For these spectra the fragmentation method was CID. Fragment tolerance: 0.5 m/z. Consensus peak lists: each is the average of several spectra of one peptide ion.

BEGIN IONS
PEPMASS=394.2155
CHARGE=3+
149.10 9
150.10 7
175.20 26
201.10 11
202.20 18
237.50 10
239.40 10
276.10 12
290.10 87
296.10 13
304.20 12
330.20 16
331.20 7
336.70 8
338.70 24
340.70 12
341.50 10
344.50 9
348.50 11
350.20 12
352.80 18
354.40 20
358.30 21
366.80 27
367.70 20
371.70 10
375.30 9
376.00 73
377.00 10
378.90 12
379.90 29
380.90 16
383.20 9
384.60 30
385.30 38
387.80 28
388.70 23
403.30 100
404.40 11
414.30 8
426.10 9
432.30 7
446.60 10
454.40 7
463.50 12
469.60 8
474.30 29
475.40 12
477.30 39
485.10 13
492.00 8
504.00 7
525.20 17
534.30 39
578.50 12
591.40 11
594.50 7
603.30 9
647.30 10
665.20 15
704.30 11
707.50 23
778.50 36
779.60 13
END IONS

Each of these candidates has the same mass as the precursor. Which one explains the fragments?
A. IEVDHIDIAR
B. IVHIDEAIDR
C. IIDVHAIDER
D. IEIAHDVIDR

IVHIDEAIDR (B).

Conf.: 99%
Peak assignments: 175.20 is y1, 290.10 is y2 or b5++, 350.20 is b3, 354.40 is b6++, 385.30 is y3-H2O, 403.30 is y3, 404.40 is y3 iso1, 446.60 is b8++, 474.30 is y4, 475.40 is y4 iso1, 485.10 is y8++, 504.00 is b9++, 534.30 is y9++, 603.30 is y5, 707.50 is b6, 778.50 is b7, 779.60 is b7 iso1